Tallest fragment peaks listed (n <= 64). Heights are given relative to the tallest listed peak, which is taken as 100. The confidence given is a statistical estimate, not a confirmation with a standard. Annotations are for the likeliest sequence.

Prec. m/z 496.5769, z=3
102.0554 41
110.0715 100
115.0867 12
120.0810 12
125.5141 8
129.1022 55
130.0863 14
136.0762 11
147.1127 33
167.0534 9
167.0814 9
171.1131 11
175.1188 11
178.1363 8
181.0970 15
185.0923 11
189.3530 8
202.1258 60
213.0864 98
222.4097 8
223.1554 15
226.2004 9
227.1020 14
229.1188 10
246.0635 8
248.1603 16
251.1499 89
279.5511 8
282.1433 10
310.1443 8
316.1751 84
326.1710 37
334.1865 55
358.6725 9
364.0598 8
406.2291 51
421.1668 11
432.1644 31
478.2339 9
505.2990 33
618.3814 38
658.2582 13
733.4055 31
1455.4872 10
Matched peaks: {"y1 +K": 147.11, "y2 +T": 248.16, "y4 +AS": 406.23, "y5 +V": 505.30, "y6 +I": 618.38, "y7 +D": 733.41, "b2 +HL": 251.15, "b3 +T[Phospho]": 432.16, "b5 +PE": 658.26, "y1-H2O": 129.10, "y1-NH3": 130.09, "b3-H3PO4": 334.19, "a2": 223.16, "int VA": 171.11, "int PD-CO": 185.09, "int PD": 213.09, "int PE": 227.10, "int DI": 229.12, "int PDI": 326.17, "immonium E": 102.06, "immonium H": 110.07}
Proposed sequence: HLT[Phospho]PEPDIVASTK
Reliability: 99%
PTMs: phosphorylation on T3
Theoretical neutral mass: 1486.7069 Da
Precursor error: +1.3 ppm
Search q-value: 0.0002
Protein match: WD repeat-containing protein 44 (WDR44, Q5JSH3)
Protein positions: 217-229
Taxon: Homo sapiens
Observed mass: 1486.709 Da
Order taken from the database: H1-L2, P4-E5, A10-S11

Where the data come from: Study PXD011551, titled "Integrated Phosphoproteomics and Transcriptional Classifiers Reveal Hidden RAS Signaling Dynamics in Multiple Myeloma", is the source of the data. The sample originates from Homo sapiens. Experimental condition: health: multiple myeloma; strain: MM.1S; extract: phosphopeptide enrichment (Fe3+-IMAC). Cleaved with trypsin. Instrument: Q Exactive Plus (fragmentation by HCD).